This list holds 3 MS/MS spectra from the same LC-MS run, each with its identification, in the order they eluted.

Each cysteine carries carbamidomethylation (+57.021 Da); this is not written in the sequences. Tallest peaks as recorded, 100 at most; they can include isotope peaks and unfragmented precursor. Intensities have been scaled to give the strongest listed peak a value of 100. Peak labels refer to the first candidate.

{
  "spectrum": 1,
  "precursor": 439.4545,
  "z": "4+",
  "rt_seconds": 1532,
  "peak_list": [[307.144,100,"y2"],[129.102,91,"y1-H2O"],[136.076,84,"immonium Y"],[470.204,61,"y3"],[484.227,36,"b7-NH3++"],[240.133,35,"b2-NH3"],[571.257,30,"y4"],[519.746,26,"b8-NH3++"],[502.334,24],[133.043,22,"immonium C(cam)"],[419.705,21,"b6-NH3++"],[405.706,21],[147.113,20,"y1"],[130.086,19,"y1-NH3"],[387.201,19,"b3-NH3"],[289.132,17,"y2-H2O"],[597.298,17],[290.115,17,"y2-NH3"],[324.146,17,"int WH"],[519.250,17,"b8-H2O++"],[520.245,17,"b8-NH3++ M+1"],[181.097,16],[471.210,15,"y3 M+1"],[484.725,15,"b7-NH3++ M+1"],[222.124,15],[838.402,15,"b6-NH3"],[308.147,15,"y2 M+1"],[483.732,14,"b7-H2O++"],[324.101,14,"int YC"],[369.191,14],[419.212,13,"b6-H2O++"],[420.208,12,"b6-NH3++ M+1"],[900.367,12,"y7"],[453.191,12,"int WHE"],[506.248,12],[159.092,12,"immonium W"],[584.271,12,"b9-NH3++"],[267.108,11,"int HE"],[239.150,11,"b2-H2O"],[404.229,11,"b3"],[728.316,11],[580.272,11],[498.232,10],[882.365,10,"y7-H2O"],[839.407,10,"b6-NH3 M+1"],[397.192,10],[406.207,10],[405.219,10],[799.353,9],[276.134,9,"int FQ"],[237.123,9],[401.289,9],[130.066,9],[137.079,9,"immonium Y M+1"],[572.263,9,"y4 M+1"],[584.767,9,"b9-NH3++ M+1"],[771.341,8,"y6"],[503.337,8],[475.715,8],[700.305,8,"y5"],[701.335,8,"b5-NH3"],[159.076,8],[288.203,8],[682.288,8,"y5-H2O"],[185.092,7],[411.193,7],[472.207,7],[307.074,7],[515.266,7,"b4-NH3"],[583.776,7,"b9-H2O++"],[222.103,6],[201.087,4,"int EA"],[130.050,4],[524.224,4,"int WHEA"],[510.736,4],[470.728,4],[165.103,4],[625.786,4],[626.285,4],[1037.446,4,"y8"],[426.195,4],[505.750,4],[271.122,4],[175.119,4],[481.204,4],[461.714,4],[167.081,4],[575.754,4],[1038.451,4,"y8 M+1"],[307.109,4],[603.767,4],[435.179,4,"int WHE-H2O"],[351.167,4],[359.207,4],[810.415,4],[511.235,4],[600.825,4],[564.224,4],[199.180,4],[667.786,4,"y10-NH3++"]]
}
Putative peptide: QKFQWHEAETYCK - 0.99
Chemical formula: C79H111N21O23S; Matched intensity: 72%

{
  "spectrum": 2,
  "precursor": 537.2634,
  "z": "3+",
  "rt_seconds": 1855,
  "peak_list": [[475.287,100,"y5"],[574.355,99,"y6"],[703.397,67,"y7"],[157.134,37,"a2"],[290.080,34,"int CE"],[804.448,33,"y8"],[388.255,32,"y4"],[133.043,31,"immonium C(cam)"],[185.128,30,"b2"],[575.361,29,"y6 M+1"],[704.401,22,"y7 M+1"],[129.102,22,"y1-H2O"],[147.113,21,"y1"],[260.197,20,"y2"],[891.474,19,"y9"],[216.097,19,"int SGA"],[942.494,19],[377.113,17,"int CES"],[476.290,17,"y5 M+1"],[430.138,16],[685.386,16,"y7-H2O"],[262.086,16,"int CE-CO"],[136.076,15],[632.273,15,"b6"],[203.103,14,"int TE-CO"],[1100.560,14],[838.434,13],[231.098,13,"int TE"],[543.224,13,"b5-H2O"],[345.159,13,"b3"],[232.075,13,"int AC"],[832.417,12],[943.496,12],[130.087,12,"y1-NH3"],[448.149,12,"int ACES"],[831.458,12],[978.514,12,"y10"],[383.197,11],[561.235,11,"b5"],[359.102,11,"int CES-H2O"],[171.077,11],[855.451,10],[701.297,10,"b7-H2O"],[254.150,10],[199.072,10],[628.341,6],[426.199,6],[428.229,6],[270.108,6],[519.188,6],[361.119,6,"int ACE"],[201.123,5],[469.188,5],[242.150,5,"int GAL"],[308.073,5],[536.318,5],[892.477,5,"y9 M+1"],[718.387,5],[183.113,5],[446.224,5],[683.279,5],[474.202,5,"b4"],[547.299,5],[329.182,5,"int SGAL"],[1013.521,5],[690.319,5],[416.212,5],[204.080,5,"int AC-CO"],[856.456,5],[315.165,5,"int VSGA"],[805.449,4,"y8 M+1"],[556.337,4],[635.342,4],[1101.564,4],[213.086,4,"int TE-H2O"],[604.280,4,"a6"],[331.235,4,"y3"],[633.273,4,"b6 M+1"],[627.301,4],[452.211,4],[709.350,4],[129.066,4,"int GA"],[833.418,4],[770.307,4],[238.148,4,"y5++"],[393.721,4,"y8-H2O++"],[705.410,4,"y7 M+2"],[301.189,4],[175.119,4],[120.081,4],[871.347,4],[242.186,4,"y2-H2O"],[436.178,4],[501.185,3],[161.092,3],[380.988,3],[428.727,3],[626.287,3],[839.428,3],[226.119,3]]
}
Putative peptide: LACESASSTEVSGALK - 0.99
Chemical formula: C65H112N18O27S; Matched intensity: 73%

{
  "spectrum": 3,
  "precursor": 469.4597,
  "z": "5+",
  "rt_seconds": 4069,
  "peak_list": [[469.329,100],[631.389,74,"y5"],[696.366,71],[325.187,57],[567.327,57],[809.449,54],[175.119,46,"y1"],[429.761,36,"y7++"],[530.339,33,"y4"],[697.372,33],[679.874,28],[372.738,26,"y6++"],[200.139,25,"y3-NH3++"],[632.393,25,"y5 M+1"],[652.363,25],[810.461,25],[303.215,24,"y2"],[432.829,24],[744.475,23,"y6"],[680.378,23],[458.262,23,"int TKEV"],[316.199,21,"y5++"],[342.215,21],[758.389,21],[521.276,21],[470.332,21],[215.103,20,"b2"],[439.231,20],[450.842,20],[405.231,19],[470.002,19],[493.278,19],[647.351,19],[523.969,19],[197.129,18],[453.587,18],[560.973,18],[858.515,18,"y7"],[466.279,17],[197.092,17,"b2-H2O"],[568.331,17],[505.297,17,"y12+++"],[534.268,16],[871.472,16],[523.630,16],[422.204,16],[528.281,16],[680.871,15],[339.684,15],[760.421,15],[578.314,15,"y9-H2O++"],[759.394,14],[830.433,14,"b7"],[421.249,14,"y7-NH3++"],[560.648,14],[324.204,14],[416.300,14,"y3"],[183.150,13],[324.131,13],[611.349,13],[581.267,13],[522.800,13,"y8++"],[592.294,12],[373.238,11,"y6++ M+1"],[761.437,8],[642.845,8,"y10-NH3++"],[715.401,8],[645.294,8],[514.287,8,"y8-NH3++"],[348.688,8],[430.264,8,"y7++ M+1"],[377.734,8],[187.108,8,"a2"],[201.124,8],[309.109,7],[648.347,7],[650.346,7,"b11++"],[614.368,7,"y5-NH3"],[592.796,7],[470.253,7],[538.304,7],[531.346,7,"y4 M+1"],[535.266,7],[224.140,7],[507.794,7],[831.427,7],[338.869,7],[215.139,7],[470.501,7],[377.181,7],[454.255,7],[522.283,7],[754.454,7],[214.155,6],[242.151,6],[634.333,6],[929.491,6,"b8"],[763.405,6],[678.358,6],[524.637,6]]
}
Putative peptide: VDEKTKEVIQEWNLTNIKR - 0.99
Chemical formula: C103H171N29O33; Matched intensity: 32%

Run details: The sample derives from Homo sapiens. Recorded for this sample: material: extracellular vesicles from monocyte-derived macrophages. Enzymatic digestion was performed using trypsin. Peptides were fragmented with HCD.